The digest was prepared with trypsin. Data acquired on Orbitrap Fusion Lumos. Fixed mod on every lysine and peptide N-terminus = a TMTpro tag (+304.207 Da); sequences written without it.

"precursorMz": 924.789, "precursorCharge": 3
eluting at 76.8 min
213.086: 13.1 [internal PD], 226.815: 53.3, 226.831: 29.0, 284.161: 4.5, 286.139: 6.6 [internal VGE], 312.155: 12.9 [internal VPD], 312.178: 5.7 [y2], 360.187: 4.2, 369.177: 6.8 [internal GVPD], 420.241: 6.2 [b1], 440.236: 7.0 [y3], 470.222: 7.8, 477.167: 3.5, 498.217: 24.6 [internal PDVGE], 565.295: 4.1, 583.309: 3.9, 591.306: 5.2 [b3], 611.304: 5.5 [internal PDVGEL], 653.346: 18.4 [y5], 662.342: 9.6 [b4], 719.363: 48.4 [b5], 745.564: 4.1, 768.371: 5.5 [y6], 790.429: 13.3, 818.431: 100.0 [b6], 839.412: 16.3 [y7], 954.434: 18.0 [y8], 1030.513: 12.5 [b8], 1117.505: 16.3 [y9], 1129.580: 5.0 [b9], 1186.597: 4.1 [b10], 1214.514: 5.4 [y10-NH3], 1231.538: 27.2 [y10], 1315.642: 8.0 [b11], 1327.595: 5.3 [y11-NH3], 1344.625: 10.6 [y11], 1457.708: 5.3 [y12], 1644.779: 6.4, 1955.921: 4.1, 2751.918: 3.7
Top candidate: DNGAGVPDVGELLNYDADNVQHR (99%)
Molecular formula: C111[13C]7H183N33[15N]2O42 | Calculated monoisotopic mass: 2771.3435 Da | Residues the ladder does not order: N2-G3, P7-D8, N19-V20, H22-R23